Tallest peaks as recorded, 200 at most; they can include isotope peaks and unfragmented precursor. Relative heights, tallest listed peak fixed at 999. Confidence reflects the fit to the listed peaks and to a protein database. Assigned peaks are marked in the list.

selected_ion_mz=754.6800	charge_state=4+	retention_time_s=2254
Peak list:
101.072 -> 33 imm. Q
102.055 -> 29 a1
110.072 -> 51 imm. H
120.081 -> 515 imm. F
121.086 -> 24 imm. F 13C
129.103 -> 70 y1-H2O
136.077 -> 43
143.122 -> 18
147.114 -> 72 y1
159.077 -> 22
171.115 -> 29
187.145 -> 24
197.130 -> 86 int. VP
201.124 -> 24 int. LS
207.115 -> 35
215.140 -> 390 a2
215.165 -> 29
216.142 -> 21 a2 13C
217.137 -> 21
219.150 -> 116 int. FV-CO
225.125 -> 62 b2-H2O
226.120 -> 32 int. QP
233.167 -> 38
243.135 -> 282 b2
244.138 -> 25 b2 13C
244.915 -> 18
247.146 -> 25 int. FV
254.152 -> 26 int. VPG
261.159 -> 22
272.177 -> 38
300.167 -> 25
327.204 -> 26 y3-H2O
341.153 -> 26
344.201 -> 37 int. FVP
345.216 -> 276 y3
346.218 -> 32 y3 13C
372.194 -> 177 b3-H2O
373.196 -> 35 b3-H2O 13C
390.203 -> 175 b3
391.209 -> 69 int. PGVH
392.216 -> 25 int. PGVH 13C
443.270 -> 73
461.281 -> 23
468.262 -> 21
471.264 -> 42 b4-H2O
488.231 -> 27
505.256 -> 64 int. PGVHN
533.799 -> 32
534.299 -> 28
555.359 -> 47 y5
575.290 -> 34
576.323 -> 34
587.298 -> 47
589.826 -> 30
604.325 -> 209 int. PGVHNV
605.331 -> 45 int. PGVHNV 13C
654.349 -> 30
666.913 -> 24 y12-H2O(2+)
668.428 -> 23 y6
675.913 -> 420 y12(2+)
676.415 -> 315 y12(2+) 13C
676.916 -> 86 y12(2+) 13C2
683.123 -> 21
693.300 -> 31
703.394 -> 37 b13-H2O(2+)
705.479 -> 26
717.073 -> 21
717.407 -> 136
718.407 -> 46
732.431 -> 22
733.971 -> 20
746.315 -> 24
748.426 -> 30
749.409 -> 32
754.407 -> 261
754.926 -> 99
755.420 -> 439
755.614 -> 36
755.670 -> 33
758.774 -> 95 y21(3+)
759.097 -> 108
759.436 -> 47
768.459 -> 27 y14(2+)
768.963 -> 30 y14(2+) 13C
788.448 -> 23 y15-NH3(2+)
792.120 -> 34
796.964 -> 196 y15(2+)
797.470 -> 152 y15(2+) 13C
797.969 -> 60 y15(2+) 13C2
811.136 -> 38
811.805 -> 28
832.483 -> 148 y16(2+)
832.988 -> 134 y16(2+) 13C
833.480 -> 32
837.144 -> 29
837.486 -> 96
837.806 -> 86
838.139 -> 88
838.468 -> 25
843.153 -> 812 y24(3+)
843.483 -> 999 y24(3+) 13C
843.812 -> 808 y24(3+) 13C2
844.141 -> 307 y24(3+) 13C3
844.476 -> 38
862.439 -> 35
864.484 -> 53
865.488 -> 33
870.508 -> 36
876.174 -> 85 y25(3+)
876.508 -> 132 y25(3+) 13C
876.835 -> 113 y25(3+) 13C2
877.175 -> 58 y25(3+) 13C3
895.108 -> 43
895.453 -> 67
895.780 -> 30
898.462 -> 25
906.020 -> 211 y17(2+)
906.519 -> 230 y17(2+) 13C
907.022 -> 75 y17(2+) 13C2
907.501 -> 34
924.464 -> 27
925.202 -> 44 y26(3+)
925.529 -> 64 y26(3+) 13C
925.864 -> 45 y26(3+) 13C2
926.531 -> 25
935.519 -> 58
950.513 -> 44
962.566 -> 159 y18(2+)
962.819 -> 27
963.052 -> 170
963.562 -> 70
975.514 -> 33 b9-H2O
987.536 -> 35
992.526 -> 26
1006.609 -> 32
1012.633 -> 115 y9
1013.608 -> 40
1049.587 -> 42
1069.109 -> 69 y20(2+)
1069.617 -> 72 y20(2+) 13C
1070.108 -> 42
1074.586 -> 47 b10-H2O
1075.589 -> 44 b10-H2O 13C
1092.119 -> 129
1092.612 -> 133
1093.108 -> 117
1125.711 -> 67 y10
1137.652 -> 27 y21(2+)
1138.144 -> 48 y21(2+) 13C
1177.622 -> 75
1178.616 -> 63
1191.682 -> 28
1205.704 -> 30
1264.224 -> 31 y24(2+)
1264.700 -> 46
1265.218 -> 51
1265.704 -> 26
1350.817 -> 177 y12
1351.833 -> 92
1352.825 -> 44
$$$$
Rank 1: ELFVPGVHNVIFAGGQPQLSTRLPLPTK
Certainty: 0.99
Molecular formula: C140H223N37O37
Theoretical neutral mass: 3014.6706 Da
Precursor error: +6.7 ppm
Intensity explained: 68%
From protein: VCBS repeat-containing protein (C3Y92_03105, A0A4P6HGS3)
Protein positions: 331-358

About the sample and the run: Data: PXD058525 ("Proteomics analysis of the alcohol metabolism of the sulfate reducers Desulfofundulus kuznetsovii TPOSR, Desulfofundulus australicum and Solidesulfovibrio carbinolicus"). Sample details: material: cells; genotype: wild type; treatment: electron donor: methanol; dose: 20 mM; medium: sulfate basal medium with cobalt and vitamin B12; time: mid-exponential phase. The digest was prepared with trypsin. The instrument in this experiment was Orbitrap Exploris 480; ions were fragmented by HCD.